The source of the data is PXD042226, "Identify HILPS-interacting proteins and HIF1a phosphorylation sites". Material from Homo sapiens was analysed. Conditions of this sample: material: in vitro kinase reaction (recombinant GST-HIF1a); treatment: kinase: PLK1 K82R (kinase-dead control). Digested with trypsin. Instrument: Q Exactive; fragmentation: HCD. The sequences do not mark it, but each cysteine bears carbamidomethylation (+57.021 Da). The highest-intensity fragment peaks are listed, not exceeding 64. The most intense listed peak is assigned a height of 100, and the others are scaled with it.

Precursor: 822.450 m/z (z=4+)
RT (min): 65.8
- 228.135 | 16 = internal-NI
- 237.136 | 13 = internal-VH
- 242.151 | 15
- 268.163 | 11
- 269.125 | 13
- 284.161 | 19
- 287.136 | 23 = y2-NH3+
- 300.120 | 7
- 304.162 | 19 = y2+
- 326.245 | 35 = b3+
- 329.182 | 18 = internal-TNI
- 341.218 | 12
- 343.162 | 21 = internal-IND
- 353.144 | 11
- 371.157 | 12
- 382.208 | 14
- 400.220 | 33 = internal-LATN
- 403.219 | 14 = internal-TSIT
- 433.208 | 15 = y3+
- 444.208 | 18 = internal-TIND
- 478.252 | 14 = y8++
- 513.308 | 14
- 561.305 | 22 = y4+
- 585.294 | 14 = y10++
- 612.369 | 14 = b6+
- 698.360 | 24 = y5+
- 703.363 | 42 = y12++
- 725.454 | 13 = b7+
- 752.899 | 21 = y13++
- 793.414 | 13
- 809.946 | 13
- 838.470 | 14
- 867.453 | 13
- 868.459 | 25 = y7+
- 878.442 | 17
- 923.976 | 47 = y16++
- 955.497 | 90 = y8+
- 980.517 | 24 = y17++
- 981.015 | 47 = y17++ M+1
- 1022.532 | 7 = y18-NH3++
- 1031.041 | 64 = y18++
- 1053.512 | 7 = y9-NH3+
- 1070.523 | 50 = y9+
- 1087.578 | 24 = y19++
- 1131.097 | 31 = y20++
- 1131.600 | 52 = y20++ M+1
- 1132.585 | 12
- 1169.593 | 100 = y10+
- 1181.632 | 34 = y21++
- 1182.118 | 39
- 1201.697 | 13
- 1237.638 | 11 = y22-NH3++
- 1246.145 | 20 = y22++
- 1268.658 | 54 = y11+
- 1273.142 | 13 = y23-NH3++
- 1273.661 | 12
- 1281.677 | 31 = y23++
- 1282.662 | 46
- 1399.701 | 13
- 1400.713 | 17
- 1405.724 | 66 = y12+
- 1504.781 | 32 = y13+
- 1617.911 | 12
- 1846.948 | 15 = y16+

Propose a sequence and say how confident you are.
IVLATNIAETSITINDIVHVVDSGLHKEER
ID confidence: very high

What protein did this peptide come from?
ATP-dependent RNA helicase DHX30 (DHX30, Q7L2E3), residues 727 to 756.

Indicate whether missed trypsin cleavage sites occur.
1 missed, following K27.